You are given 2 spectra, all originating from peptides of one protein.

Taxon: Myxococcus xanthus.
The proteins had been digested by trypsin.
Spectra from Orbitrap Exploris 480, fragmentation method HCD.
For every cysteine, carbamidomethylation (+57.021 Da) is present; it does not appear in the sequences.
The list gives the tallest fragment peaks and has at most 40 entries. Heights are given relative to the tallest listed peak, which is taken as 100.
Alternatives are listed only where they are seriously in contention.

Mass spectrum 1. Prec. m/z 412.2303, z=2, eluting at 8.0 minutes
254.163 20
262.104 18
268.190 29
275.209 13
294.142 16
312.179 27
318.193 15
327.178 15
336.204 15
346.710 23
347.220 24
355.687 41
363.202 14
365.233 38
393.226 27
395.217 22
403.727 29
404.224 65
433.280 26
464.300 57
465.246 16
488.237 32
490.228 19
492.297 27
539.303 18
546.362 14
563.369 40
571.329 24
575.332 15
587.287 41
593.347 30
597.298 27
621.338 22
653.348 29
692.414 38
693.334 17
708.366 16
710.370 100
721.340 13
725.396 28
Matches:
1. IGNQVHR, 90%
Assignments: 312.179 [y2+ +HR], 539.303 [y4+ +QV], 653.348 [y5+ +N], 327.178 [y5++], 710.370 [y6+ +G], 355.687 [y6++], 693.334 [y6-NH3+]

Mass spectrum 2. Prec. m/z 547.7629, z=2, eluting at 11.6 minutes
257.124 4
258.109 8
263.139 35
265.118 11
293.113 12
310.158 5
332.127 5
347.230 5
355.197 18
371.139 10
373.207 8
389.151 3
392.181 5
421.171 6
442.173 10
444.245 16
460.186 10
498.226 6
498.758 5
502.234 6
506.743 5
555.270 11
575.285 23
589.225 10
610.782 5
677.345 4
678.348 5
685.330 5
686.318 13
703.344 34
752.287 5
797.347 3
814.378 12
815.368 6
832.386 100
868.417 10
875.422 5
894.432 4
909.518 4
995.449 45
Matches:
1. VYEQMAEPK, 99%
Assignments: 373.207 [y3+ +EPK], 444.245 [y4+ +A], 575.285 [y5+ +M], 703.344 [y6+ +Q], 832.386 [y7+ +E], 995.449 [y8+ +Y], 498.226 [y8++], 263.139 [b2+ +VY], 392.181 [b3+ +E], 355.197 [y3-H2O+], 685.330 [y6-H2O+], 686.318 [y6-NH3+], 814.378 [y7-H2O+], 502.234 [b4-H2O+], 258.109 [internal-EQ], 265.118 [internal-YE-CO], 293.113 [internal-YE], 332.127 [internal-MAE], 371.139 [internal-EQM-H2O], 389.151 [internal-EQM], 421.171 [internal-YEQ], 460.186 [internal-EQMA]

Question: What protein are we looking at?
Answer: NADH-quinone oxidoreductase subunit B (nuoB, Q1D8S3).

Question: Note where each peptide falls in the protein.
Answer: VYEQMAEPK (96-104), IGNQVHR (159-165).

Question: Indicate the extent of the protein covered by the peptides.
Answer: Of 187 residues, they cover 16 (9%).